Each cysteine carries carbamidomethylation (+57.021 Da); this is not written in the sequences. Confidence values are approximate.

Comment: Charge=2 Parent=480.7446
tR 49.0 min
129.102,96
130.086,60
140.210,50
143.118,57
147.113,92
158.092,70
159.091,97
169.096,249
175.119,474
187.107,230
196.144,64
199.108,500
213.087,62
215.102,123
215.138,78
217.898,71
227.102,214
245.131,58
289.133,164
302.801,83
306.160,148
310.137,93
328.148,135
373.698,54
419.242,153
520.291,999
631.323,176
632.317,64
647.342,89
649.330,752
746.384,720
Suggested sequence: VDPETLMR [99%]
Modified residues: none
Molecular formula: C40H69N11O14S
Calculated mass: 959.4746 Da
Error: +0.0 ppm
Matched intensity: 83%
Source protein: Aspartate--ammonia ligase (asnA, B4F0D5)
Taxon: Proteus mirabilis
Measured neutral mass: 959.475 Da
Peak labels:
158.09 y1-NH3
175.12 y1
187.11 a2
199.11 PE-CO internal
213.09 DP internal
215.10 b2
215.14 TL internal
227.10 PE internal
245.13 LM internal
289.13 y2-NH3
306.16 y2
310.14 PET-H2O internal
328.15 PET internal
373.70 y6++
419.24 y3
520.29 y4
631.32 y5-H2O
649.33 y5
746.38 y6

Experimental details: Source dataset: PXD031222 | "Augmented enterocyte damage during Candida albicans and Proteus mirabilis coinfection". Species listed for the study: Candida albicans and Proteus mirabilis HI4320. Conditions of this sample: strain: HI4320; medium: KBM cell culture medium; treatment: none (unconditioned medium); time: 5 h. Enzyme used for proteolysis: trypsin. The instrument was Q Exactive HF.